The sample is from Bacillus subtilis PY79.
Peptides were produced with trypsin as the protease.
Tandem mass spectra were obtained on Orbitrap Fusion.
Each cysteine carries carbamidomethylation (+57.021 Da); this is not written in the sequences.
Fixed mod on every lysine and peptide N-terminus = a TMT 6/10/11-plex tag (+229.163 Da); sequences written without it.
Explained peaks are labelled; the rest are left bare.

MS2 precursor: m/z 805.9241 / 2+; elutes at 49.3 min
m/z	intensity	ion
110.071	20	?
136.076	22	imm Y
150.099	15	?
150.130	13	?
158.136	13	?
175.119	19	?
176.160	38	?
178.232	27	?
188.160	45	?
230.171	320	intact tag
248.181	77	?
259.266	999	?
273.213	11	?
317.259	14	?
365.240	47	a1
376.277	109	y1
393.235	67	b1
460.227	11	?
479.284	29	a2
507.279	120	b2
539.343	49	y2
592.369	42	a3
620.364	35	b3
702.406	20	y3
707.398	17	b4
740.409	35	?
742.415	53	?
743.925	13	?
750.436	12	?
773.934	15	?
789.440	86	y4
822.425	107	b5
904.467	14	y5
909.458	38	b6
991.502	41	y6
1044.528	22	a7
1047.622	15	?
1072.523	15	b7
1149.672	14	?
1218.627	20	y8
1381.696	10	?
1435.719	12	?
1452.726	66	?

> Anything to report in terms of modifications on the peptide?
Nope.

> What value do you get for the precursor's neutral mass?
Take the m/z, subtract 1.00728, multiply what remains by 2, and you get 1609.834 Da.

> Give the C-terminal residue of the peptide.
The residue is lysine (K).

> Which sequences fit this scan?
YNISDSYYK (high)

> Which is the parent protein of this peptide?
Uncharacterized lipoprotein YerH (yerH, O34629), residues 47 to 55.

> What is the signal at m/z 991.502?
The signal at m/z 991.502 is annotated y6: the last 6 residues (SDSYYK), charge 1+.

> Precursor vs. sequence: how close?
The error is -3.5 ppm relative to the theoretical m/z of 805.9270.